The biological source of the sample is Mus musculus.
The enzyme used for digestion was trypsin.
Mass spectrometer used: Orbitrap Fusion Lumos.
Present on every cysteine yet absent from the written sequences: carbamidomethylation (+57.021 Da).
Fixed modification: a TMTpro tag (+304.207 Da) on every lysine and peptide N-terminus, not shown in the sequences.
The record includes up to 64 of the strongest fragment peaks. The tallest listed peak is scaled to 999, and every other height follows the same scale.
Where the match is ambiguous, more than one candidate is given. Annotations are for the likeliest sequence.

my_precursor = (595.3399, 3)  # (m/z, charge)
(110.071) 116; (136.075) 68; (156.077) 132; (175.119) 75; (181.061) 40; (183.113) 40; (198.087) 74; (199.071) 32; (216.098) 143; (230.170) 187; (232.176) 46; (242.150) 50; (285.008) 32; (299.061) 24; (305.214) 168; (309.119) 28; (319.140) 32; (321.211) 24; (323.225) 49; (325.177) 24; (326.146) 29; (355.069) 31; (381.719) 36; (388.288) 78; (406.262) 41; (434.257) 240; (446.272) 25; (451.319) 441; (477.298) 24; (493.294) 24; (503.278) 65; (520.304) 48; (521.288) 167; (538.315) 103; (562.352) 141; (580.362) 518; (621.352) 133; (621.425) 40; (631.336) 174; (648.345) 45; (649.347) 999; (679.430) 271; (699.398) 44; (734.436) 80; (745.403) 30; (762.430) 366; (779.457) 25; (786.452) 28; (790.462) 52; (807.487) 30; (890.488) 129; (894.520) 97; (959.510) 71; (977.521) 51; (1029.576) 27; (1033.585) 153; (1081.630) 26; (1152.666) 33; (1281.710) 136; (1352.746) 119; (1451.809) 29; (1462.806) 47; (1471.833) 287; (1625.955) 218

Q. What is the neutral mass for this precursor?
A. Neutral mass: 1782.998 Da; formula: (m/z − 1.00728) × 3.

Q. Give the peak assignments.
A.
- 198.087: int(SQ-H2O)
- 216.098: int(SQ)
- 242.150: int(QL)
- 305.214: whole tag
- 406.262: a1
- 434.257: b1
- 451.319: y1
- 493.294: a2
- 503.278: b2-H2O
- 521.288: b2
- 562.352: y2-H2O
- 580.362: y2
- 621.352: a3
- 631.336: b3-H2O
- 649.347: b3
- 679.430: y3
- 734.436: a4
- 745.403: b4-NH3
- 762.430: b4
- 790.462: y4-NH3
- 807.487: y4
- 890.488: b5
- 894.520: y5
- 959.510: b6-H2O
- 977.521: b6

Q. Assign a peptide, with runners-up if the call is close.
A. ESQLQSQVEK (firm)

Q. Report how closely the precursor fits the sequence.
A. The error is +0.3 ppm relative to the theoretical m/z of 595.3397.

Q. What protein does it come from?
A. Golgin subfamily A member 4 (Golga4, Q91VW5), residues 1144 to 1153.

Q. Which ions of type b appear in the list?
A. b1, b2, b3, b4, b5 and b6.